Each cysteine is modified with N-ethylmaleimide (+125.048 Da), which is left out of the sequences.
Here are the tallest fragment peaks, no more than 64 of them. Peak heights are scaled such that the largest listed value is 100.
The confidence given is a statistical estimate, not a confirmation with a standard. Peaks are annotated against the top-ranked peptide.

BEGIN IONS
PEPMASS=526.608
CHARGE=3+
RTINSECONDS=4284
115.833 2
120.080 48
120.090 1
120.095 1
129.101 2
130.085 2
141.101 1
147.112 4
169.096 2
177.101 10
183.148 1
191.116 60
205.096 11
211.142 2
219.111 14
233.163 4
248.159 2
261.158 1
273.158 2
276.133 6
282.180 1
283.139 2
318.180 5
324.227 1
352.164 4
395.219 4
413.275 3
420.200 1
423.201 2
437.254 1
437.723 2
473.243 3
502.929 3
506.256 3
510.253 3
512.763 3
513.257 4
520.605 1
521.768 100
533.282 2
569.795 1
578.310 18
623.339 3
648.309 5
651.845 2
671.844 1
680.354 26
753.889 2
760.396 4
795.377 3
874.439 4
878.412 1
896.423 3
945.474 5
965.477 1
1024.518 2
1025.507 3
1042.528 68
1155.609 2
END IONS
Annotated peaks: 147.112 = y1 | 248.159 = y2 | 510.253 = y4 | 623.339 = y5 | 760.396 = y6 | 874.439 = y7 | 437.723 = y7^2 | 945.474 = y8 | 473.243 = y8^2 | 1042.528 = y9 | 521.768 = y9^2 | 1155.609 = y10 | 578.310 = y10^2 | 651.845 = y11^2 | 680.354 = y12^2 | 753.889 = y13^2 | 502.929 = y13^3 | 219.111 = b2 | 276.133 = b3 | 423.201 = b4 | 129.101 = y1-18 | 130.085 = y1-17 | 1024.518 = y9-18 | 1025.507 = y9-17 | 512.763 = y9-18^2 | 513.257 = y9-17^2 | 569.795 = y10-17^2 | 671.844 = y12-17^2 | 191.116 = a2 | 520.605 = precursor-18^3 | 141.101 = int PA-28 | 169.096 = int PA | 177.101 = int FG-28 | 183.148 = int IP-28 | 205.096 = int FG | 211.142 = int IP | 233.163 = int FI-28 | 261.158 = int FI | 282.180 = int IPA | 283.139 = int PAN | 318.180 = int GFI | 352.164 = int FGF | 420.200 = int PANH | 533.282 = int PANHL | 648.309 = int PANHLD | 120.080 = immonium F
Assignment: AFGFIPANHLDFTK
ID confidence: 0.99
Lower-ranked matches: none
PTMs: none
Elemental formula: C76H108N18O19
Theoretical neutral mass: 1576.8038 Da
Bonds covered: 12 of 13
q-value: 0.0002
Neutral mass: 1576.802 Da
Residues the ladder does not order: D11-F12

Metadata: Organisms in this study: Yarrowia lipolytica and Rhodotorula toruloides. Sample conditions: strain: IFO0880; material: cells; method: label-free data-dependent acquisition, Orbitrap Fusion Lumos. Digestion was done with trypsin. Fragment ions were generated by HCD.